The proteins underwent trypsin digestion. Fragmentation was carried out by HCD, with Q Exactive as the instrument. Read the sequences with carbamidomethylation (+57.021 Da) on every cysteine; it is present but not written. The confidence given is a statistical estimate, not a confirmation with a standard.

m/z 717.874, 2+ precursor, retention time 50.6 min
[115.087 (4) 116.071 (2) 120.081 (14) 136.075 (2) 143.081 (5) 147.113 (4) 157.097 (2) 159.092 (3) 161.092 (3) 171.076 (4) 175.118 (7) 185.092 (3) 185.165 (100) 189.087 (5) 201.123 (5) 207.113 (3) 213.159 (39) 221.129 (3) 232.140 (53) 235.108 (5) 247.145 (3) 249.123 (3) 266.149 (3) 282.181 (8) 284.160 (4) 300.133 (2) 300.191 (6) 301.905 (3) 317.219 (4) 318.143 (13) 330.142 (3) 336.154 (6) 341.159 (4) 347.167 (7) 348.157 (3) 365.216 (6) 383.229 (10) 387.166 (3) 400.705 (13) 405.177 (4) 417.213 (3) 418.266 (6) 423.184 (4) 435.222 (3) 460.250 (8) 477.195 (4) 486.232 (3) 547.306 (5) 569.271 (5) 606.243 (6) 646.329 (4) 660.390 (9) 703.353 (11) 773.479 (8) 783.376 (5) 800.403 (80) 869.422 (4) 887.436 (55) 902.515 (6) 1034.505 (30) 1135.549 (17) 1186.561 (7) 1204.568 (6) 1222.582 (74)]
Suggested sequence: VISTFSPGWLDGR (confidence 0.65); VISTFSPGWIDGR (confidence 0.30)
The sequence fits with Ile and with Leu.
Peak labels (top candidate):
- y1, 175.118
- y2, 232.140
- y3, 347.167
- y4, 460.250
- y5, 646.329
- y6, 703.353
- y7, 800.403
- y7(2+), 400.705
- y8, 887.436
- y9, 1034.505
- y10, 1135.549
- y11, 1222.582
- b2, 213.159
- b3, 300.191
- y3-17, 330.142
- y7-17, 783.376
- y8-18, 869.422
- y11-18, 1204.568
- b3-18, 282.181
- b4-18, 383.229
- a2, 185.165
- int SP-28, 157.097
- int ST-28, 161.092
- int ST-18, 171.076
- int SP, 185.092
- int ST, 189.087
- int IS, 201.123
- int FS-28, 207.113
- int TF-28, 221.129
- int FS, 235.108
- int TF, 249.123
- int STF-18, 318.143
- int STF, 336.154
- int PGW, 341.159
- int STFS, 423.184
- int PGWLD, 569.271
- Imm-F, 120.081
- Imm-W, 159.092